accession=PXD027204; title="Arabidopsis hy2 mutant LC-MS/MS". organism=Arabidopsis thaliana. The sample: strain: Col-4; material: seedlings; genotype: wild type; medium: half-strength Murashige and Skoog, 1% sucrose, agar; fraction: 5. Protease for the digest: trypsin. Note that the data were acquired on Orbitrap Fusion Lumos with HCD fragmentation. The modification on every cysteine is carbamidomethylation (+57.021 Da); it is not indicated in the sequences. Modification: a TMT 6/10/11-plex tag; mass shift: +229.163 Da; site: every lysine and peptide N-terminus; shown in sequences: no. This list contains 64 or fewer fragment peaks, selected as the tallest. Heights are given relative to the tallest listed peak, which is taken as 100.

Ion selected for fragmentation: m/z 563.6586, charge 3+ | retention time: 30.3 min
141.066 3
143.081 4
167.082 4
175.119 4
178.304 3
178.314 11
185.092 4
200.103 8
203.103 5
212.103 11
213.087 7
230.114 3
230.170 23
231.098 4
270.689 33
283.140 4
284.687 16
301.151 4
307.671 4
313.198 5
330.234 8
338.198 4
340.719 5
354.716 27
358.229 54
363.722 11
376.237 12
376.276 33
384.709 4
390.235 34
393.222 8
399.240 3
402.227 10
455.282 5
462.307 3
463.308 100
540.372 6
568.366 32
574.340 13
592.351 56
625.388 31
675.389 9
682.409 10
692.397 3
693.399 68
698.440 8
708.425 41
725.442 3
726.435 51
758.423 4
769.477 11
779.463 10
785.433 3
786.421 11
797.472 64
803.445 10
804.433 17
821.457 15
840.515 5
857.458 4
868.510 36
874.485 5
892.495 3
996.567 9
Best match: QPIGTAAQTESK
Confidence in the match: near certain
Lower-ranked matches: none
Modifications: only the fixed ones
Molecular formula: C67[13C]8H127N17[15N]2O24
Error: +1.7 ppm
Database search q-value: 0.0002
Species: Arabidopsis thaliana
Neutral mass: 1687.954 Da
Residues whose order the peaks leave open: none
Peak assignments: y1 376.276 | y2 463.308 | y3 592.351 | y4 693.399 | y5 821.457 | y6 892.495 | b1 358.229 | b2 455.282 | b3 568.366 | b4 625.388 | b5 726.435 | b6 797.472 | b7 868.510 | b8 996.567 | y3-H2O 574.340 | y4-H2O 675.389 | y4-H2O 2+ 338.198 | y5-H2O 803.445 | y5-NH3 804.433 | y5-H2O 2+ 402.227 | y6-H2O 874.485 | b5-H2O 708.425 | b6-H2O 779.463 | a1 330.234 | a3 540.372 | a5 698.440 | a6 769.477 | a7 840.515 | internal-AA 143.081 | internal-AQ 200.103 | internal-TE-CO 203.103 | internal-QT-H2O 212.103 | internal-TE-H2O 213.087 | internal-QT 230.114 | internal-TE 231.098 | internal-AQT-H2O 283.140 | internal-AQT 301.151 | intact tag 230.170